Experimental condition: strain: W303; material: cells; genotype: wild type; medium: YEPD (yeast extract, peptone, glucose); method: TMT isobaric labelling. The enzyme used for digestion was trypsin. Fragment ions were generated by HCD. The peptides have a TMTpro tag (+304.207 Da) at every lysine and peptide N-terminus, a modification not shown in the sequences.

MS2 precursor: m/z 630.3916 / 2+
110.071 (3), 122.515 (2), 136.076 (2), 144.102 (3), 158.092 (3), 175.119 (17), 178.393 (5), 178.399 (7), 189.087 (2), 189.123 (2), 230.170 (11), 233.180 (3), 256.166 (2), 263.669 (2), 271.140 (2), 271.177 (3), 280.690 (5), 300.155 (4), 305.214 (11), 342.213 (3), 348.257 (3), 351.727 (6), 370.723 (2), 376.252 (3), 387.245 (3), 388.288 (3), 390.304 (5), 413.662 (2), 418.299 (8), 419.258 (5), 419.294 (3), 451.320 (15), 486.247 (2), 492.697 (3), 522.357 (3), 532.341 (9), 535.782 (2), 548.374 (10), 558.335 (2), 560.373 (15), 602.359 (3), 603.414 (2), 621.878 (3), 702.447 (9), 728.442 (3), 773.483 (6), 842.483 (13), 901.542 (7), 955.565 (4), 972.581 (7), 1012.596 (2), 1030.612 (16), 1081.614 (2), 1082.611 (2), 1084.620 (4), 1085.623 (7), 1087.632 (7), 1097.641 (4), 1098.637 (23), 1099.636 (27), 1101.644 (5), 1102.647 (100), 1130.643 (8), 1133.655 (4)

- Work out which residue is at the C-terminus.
  It is arginine (R).

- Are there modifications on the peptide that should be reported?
  Negative.

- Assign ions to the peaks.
  175.119,y1
558.335,y5
728.442,y7
842.483,y8
418.299,b1
532.341,b2
702.447,b4
773.483,b5
901.542,b6
972.581,b7
158.092,y1-NH3
271.177,y2-NH3
342.213,y3-NH3
390.304,a1
603.414,a3
621.878,precursor-NH3^2
271.140,internal AAQ
305.214,tag ion

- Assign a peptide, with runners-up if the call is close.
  {"LNVAAQAIR": "high"}

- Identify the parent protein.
  ATP synthase subunit epsilon, mitochondrial (ATP15, P21306), residues 15 to 23.

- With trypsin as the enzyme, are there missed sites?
  None present.